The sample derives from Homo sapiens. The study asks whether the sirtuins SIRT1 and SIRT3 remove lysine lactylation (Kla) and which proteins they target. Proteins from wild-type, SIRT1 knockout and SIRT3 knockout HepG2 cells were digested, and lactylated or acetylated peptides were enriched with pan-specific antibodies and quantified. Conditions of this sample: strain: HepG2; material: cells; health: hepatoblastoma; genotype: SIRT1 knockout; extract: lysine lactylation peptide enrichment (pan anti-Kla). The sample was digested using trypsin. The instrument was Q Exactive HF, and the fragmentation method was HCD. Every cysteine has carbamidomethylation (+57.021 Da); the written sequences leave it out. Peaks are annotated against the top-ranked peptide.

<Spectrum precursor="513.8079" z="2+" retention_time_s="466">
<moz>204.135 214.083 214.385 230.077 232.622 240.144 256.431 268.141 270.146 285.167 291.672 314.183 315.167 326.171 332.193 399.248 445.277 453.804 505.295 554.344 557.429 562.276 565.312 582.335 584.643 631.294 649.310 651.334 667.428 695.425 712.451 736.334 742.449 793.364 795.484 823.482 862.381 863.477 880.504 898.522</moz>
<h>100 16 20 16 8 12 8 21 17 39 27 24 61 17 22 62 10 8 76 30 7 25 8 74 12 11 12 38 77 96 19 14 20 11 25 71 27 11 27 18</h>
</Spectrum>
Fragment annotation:
y2 +GK	204.135
y3 +Q	332.193
y4 +L	445.277
y6 +PK[Lactyl]	742.449
b2 +RQ	285.167
b4 +PK[Lactyl]	582.335
b4(2+)	291.672
b5 +L	695.425
b6 +Q	823.482
b7 +G	880.504
y3-H2O	314.183
y3-NH3	315.167
b2-NH3	268.141
b4-NH3	565.312
b7-NH3	863.477
a4	554.344
a5	667.428
a6	795.484
precursor-NH3(2+)	505.295
First choice: RQPK[Lactyl]LQGK
Estimated probability: 0.75
Measured neutral mass: 1025.601 Da